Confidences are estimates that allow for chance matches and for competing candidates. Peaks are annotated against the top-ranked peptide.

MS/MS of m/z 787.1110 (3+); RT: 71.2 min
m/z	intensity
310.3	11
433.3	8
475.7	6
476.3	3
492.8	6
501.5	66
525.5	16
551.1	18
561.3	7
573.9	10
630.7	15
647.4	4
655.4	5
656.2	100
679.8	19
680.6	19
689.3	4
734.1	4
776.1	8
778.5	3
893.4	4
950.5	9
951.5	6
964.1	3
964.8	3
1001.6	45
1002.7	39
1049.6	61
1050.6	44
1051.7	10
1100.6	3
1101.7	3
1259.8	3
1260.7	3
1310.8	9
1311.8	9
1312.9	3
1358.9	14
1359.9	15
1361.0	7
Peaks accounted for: 433.3 y2 | 501.5 y7++ | 525.5 b7++ | 551.1 y8++ | 561.3 y3 | 573.9 b8++ | 630.7 b9++ | 656.2 y10++ | 679.8 b10++ | 734.1 y12++ | 893.4 b5 | 950.5 b6 | 951.5 b6 13C | 964.1 b15++ | 1001.6 y7 | 1049.6 b7 | 1050.6 b7 13C | 1100.6 y8 | 1259.8 b9 | 1310.8 y10 | 1358.9 b10
Ranked matches: {"(tmt)-NWSYLGVPIVPQSQQGK(tmt)": "99%"}
Calculated monoisotopic mass: 2358.3102 Da
Error: +0.4 ppm
Cleavages seen: 8 of 16
From protein: Syntaxin-binding protein 3 (STXBP3, O00186)
Residues: 441-457
Stretches of unproven order: N1-L5, P11-Q14, G16-K17

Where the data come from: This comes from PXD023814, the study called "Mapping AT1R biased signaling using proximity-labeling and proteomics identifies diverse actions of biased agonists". The biological material was derived from Homo sapiens. Sample details: material: cells (streptavidin-enriched proximity-labeled proteins); genotype: doxycycline-inducible AT1R-APEX overexpression; extract: biotin-streptavidin enrichment; method: TMT multiplexed labeling, Orbitrap. Proteins were subjected to digestion with trypsin. The peptide ions were fragmented by CID. The fragment scans are low resolution (about ±0.5 m/z).